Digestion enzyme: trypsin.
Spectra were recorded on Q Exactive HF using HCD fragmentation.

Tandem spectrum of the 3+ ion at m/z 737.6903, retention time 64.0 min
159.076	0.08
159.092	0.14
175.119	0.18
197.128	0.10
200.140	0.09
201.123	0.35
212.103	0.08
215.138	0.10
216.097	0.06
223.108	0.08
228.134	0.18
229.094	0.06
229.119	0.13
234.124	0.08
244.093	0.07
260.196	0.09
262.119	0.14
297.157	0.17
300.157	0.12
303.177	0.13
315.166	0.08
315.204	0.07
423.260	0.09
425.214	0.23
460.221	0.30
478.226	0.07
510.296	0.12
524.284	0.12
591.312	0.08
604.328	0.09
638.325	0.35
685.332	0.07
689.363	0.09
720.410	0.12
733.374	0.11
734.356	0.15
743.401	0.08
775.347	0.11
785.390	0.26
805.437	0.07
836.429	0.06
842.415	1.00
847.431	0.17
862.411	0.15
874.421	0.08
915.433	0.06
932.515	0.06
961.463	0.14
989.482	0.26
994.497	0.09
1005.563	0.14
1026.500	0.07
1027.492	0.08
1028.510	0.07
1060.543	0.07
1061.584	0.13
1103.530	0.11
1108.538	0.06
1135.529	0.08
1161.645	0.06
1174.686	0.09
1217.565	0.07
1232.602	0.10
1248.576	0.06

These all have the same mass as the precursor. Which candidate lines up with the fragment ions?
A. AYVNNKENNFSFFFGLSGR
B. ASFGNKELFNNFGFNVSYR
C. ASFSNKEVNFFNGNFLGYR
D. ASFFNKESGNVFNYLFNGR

The answer is ASFGNKELFNNFGFNVSYR, option B. Matched ions (b and y): 1 for A, 15 for B, 2 for C and 2 for D.

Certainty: 99%
Marked peaks: b2 at 159.076; y1 at 175.119; y3 at 425.214; y4 at 524.284; y5 at 638.325; b12++ at 685.332; b7 at 734.356; y6 at 785.390; y7 at 842.415; b8 at 847.431; y8 at 989.482; b9 at 994.497; y9 at 1103.530; b10 at 1108.538; y10 at 1217.565